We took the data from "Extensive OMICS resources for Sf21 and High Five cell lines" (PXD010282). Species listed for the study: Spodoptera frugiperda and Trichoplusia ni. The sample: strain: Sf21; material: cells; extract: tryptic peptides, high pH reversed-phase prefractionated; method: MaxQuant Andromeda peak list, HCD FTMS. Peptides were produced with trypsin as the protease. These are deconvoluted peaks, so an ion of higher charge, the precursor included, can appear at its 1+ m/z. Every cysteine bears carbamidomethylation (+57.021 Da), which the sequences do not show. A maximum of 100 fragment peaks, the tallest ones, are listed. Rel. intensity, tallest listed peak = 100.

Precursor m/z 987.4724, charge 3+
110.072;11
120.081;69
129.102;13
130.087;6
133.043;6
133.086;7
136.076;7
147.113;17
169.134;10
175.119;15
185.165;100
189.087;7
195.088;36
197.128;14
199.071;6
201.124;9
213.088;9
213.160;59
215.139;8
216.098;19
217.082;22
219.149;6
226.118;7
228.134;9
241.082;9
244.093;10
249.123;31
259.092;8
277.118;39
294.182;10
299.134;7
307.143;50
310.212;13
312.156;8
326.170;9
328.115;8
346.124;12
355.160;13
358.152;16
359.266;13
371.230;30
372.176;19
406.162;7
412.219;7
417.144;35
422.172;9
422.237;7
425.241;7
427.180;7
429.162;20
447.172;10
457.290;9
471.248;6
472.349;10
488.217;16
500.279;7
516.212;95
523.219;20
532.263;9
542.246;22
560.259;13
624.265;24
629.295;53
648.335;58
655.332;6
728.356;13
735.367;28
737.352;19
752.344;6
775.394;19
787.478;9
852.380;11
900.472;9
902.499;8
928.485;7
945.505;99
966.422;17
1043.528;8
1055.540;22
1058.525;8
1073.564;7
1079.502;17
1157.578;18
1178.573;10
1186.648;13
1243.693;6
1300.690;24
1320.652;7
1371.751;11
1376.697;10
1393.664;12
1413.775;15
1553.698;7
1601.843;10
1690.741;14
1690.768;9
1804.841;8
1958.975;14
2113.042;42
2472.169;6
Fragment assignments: a2 (185.165) | immonium F (120.081) | b2 (213.160) | y2 (307.143) | y18 (2113.042) | y5 (624.265) | y4 (523.219) | y6 (737.352) | b10 (1157.578) | y8 (966.422) | y1 (147.113) | y9 (1079.502) | y14 (1690.741) | y1-18 (129.102) | int. PVI (310.212) | y12 (1393.664) | immonium H (110.072) | y7 (852.380) | y10 (1178.573) | y3 (422.172) | int. DDP (328.115) | int. DPV (312.156) | y13 (1553.698) | int. FEE (406.162) | int. DDPV (427.180) | int. DPVI (425.241) | immonium C(cam) (133.043) | y21 (2472.169) | y1-17 (130.087)
First choice: LVFEEDDPVIIHCSQVLNDLTTDCK
ID confidence: 0.99
Error: +0.4 ppm; Matched intensity: 34%; Bond coverage: 17 of 24; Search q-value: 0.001; Precursor neutral mass: 2959.395 Da; Order taken from the database: L1-V2, F3-E4, E5-D7, P8-I10, S14-Q15